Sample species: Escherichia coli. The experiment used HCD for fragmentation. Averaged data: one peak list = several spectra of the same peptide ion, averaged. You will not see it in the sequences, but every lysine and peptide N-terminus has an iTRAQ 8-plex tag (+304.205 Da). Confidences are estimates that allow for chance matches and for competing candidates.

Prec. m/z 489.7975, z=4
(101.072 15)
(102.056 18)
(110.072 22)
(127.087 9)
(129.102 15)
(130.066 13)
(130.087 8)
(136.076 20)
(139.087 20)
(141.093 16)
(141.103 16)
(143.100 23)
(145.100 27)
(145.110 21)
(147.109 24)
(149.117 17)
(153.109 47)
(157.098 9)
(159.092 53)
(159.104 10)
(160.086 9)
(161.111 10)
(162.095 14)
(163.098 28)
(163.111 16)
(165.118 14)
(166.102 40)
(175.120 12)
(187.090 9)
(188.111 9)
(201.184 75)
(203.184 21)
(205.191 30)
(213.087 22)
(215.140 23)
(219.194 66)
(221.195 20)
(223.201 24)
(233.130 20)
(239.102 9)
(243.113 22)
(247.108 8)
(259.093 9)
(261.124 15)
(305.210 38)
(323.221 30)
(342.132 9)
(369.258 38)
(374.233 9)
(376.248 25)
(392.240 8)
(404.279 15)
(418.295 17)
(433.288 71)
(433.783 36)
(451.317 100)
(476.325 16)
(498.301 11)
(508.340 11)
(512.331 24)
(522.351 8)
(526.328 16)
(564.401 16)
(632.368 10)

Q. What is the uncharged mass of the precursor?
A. That works out to 1955.161 Da: (m/z − 1.00728) × 4.

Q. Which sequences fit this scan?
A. KQWPDELK
Chance of being right: 99%

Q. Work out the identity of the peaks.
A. 451.317 y(1), 433.288 b(2)++, 159.092 imm W, 305.210 whole tag, 369.258 b(1)++, 433.783 b(2)++ 13C, 102.056 imm E, 526.328 b(3)++, 564.401 y(2), 101.072 imm Q, 632.368 b(5)++, 342.132 int PDE